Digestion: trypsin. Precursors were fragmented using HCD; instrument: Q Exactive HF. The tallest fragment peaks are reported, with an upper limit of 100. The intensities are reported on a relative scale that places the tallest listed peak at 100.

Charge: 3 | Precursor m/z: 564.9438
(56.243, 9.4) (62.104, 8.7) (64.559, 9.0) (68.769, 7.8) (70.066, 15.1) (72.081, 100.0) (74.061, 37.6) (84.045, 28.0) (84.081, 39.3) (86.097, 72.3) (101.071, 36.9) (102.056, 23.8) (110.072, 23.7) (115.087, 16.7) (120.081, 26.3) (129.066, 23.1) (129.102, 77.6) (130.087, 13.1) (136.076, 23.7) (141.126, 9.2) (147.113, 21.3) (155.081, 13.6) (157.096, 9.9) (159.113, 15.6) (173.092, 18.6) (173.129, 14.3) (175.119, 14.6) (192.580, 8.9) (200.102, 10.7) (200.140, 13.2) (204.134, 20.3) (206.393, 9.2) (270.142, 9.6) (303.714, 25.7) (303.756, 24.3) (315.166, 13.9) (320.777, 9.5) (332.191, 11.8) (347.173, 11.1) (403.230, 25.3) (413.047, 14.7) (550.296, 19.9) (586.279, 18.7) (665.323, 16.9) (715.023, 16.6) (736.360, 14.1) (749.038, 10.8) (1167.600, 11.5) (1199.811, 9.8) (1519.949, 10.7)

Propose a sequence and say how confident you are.
AKADAEATAGAADFAQGK (99%)

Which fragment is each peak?
y1++ at 74.061 | imm(E-H2O) at 84.045 | imm(K-NH3) at 84.081 | imm(Q) at 101.071 | imm(E) at 102.056 | imm(F) at 120.081 | y1-H2O at 129.102 | y1-NH3 at 130.087 | y1 at 147.113 | internal-AGA at 200.102 | b2 at 200.140 | y2 at 204.134 | y3-NH3 at 315.166 | y3 at 332.191 | internal-FAQ at 347.173 | y4 at 403.230 | y5 at 550.296 | b6 at 586.279 | y6 at 665.323 | y7 at 736.360

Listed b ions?
b2 and b6.